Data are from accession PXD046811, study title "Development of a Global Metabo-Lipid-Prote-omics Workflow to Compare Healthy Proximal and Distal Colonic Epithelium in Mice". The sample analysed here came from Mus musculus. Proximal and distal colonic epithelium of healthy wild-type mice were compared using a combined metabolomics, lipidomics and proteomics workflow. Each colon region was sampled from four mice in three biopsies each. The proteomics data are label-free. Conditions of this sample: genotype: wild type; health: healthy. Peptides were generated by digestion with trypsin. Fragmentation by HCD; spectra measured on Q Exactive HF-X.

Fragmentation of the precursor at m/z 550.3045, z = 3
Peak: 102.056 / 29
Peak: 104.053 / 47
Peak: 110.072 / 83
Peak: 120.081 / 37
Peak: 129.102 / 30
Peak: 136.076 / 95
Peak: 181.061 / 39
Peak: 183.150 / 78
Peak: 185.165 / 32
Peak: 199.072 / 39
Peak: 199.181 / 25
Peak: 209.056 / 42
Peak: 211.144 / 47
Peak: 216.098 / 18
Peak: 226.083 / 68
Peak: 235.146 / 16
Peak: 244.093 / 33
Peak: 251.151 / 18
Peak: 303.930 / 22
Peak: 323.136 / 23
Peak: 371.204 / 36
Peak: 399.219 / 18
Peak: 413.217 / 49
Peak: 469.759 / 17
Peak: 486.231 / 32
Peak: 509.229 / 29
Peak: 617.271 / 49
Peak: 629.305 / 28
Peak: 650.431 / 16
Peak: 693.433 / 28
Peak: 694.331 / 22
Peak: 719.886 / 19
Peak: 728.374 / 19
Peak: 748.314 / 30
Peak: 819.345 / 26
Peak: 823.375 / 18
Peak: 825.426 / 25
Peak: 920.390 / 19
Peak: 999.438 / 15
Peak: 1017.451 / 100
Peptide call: KESYSVYVYKVLK(+43.01)
Probability: 30%
Explained peaks: y5+ (693.433), b6+ (694.331), imm. E (102.056), imm. Y (136.076)